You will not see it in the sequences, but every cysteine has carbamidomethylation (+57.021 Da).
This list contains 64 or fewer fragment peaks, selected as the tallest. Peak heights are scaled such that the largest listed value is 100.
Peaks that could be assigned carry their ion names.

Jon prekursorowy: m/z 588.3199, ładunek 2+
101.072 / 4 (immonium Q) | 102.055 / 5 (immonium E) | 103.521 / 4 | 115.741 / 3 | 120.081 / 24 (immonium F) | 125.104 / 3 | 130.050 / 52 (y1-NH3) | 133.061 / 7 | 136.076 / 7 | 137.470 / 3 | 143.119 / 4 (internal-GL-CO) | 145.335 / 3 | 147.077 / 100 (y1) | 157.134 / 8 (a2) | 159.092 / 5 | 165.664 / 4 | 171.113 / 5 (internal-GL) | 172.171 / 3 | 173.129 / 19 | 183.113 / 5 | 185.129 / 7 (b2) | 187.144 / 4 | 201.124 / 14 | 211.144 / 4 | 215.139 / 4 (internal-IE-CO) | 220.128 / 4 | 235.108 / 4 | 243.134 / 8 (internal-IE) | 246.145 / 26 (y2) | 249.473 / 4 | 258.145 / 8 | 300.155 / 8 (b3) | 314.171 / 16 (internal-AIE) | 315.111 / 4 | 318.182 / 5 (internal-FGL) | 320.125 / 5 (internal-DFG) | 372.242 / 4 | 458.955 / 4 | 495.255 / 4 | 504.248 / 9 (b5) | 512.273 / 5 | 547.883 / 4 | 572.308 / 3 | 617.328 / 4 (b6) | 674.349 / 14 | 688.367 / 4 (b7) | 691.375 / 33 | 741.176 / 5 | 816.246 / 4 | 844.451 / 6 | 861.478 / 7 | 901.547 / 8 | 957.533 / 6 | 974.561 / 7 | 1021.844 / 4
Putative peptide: LADFGLAIEVQ
Estimated confidence: high, 99%
Runners-up: none
PTMs: none
Calculated mass: 1174.6234 Da
Precursor error: +1.6 ppm
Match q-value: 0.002
Neutral mass: 1174.625 Da
Peptide ends: one end was not made by the enzyme

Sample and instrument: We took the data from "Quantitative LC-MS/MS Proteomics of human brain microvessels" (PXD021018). The sample was sourced from Homo sapiens. Label-free quantitative proteomics of microvessels isolated from human brain samples to measure drug-metabolizing enzymes, transporters and other proteins for use in physiologically based pharmacokinetic models. The samples are individual donor brains. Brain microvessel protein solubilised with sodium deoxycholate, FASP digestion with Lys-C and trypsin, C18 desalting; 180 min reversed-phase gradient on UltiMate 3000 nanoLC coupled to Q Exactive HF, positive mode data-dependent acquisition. Experimental condition: material: brain microvessels; extract: tryptic peptides (FASP). Protease: trypsin. Mass spectrometer: Q Exactive HF. Fragmentation method: HCD.